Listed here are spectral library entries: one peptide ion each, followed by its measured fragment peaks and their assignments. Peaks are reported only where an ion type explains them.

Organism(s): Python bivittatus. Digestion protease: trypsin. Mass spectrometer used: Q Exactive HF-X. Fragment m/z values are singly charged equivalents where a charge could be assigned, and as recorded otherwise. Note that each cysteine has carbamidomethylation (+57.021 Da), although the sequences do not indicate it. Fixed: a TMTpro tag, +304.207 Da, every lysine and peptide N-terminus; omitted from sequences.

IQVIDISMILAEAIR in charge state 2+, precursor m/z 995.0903
<peaks>
(175.119 8) <y1>
(271.176 1) <y2-NH3>
(305.214 8) <intact tag>
(359.240 6) <y3>
(390.303 11) <a1>
(418.298 23) <b1>
(488.283 1) <y4>
(546.357 14) <b2>
(559.320 2) <y5>
(617.430 3) <a3>
(645.425 12) <b3>
(672.405 2) <y6>
(758.510 5) <b4>
(785.487 2) <y7>
(873.536 11) <b5>
(916.528 3) <y8>
(986.084 1) <precursor-H2O 2+>
(986.621 2) <b6>
(1003.559 7) <y9>
(1055.640 6) <b7-H2O>
(1073.652 6) <b7>
(1116.644 27) <y10>
(1186.678 2) <b8-H2O>
(1204.693 2) <b8>
(1231.671 14) <y11>
(1317.778 4) <b9>
(1344.755 17) <y12>
(1443.822 11) <y13>
(1553.872 3) <y14-H2O>
(1554.857 7) <y14-NH3>
(1571.882 20) <y14>
(1989.171 100) <precursor>
</peaks>
Est. probability: 0.99